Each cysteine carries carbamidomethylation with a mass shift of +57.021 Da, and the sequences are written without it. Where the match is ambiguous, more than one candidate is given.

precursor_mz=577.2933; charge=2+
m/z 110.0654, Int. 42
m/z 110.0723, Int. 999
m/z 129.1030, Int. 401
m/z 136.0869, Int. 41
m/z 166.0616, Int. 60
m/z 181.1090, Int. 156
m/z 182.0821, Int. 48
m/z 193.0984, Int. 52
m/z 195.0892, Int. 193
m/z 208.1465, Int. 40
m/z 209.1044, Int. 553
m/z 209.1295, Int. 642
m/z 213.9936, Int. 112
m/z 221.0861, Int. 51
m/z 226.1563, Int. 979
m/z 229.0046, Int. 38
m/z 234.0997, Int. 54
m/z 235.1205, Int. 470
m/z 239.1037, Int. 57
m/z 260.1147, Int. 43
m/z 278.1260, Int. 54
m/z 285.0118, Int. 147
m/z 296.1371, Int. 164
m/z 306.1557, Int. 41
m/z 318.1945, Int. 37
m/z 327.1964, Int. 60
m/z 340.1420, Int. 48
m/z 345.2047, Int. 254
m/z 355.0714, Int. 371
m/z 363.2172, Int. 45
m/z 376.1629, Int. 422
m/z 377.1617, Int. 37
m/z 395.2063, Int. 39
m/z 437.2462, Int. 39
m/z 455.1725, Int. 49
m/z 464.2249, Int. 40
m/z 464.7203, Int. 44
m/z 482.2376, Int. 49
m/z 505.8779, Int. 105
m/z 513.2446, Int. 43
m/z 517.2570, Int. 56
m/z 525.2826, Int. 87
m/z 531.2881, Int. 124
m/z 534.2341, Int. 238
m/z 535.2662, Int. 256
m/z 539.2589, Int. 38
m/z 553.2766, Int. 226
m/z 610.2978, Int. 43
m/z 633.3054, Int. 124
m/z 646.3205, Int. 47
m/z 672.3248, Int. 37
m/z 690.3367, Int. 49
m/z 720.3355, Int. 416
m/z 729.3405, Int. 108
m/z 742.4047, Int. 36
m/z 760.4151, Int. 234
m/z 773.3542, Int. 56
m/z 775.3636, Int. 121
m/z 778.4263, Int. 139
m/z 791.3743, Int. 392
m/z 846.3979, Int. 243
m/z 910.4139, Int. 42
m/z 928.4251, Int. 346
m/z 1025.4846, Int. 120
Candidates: {"KPHASVGTHGY": "99%"}
Mods: none | Formula: C51H76N16O15 | Calculated monoisotopic mass: 1152.5676 Da | Neutral mass: 1152.572 Da | Order not fixed by the main ion series: G7-T8
Fragment ions: y(1) (182.0821), y(2) (239.1037), y(3) (376.1629), y(5) (534.2341), y(6) (633.3054), y(7) (720.3355), y(8) (791.3743), y(9) (928.4251), y(9)(2+) (464.7203), y(10) (1025.4846), y(10)(2+) (513.2446), b(2) (226.1563), b(3) (363.2172), b(8) (778.4263), y(8)-H2O (773.3542), y(9)-H2O (910.4139), b(2)-H2O (208.1465), b(2)-NH3 (209.1295), b(3)-H2O (345.2047), b(8)-H2O (760.4151), internal HA-CO (181.1090), internal HG (195.0892), internal HA (209.1044), internal PH (235.1205), internal HAS-H2O (278.1260), internal HAS (296.1371), internal PHA (306.1557), internal HASV (395.2063), imm H (110.0723)

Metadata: Derived from Homo sapiens. How were the ions fragmented? By HCD.